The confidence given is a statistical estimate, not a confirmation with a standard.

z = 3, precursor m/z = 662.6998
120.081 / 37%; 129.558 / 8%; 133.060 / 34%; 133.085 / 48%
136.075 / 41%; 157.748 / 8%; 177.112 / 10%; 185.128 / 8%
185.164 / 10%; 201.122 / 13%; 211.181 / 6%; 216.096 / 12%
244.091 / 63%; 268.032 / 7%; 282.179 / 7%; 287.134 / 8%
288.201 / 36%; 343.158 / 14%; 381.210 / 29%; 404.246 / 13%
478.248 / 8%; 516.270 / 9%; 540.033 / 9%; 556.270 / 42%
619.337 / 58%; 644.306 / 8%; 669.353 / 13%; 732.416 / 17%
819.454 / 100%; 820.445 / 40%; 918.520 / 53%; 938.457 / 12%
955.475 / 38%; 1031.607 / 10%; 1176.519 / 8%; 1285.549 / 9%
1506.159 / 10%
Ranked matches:
1. DQVNVISQALVSLSQGSLK, 0.99
Modified residues: none
Molecular formula: C85H148N24O30
Precursor error: -0.9 ppm
Intensity explained: 55%
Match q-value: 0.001
Source protein: L-type lectin-like domain-containing protein (DDB_G0271968, Q8T2J5)
Position in protein: 423-441
Precursor neutral mass: 1985.078 Da
Fragment matches: y8 (819.454), b2 (244.091), y6 (619.337), y9 (918.520), b5 (556.270), b9 (955.475), y7 (732.416), b3 (343.158), b6 (669.353), internal IS (201.122), y4 (404.246), a2 (216.096), b9-NH3 (938.457), y10 (1031.607), internal SQA (287.134), internal AL (185.128)

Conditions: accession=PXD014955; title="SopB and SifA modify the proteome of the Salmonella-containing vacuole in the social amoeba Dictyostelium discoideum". The study's record names Dictyostelium discoideum and Salmonella enterica subsp. enterica serovar Typhimurium str. 14028S. Sample conditions: fraction: gel slice 6. Cleavage enzyme: trypsin. Fragmentation: HCD; instrument: Q Exactive.